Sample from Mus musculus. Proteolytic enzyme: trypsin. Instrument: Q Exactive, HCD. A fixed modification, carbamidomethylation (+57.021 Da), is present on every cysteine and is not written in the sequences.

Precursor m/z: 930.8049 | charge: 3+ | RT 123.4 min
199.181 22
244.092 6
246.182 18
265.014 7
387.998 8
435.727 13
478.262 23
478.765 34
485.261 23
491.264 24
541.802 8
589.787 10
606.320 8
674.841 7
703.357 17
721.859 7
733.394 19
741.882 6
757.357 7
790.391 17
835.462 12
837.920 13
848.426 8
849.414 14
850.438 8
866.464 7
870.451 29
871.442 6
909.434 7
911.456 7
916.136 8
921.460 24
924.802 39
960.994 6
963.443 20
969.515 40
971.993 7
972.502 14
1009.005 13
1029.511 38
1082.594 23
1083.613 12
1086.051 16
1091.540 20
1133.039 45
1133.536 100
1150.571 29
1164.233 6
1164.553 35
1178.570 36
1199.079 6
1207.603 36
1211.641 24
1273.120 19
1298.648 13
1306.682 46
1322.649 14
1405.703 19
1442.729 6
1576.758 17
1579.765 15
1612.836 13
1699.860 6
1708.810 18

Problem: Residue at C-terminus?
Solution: K (lysine).

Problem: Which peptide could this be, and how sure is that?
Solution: GTGREQQIVIQ[Deamidated]SSGGLSKDDIENMVK (near certain)

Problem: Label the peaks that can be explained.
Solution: b9 969.52 | p-H2O^3 924.80 | b20^2 1029.51 | y10 1178.57 | b23^2 1207.60 | b22^2 1150.57 | b8 870.45 | b11 1211.64 | y4 491.26 | b10 1082.59 | b9^2 485.26 | y9 1091.54 | y8 963.44 | b24^2 1273.12 | y13 1405.70 | y6 733.39 | y2 246.18 | y16 1708.81 | y15^2 790.39 | y13^2 703.36 | b21^2 1086.05 | y15 1579.77 | b25^2 1322.65 | b19^2+i 972.50 | b8^2 435.73 | b16 1612.84 | y19-NH3^2 1009.01 | y10^2 589.79 | b11^2 606.32 | y7 848.43 | b10^2 541.80 | b17^2 850.44 | b14^2 721.86 | y12^2 674.84 | b7 757.36 | b19^2 971.99 | y17^2 911.46 | y18^2 960.99 | int EN 244.09 | b14 1442.73 | b23-NH3^2 1199.08 | b17 1699.86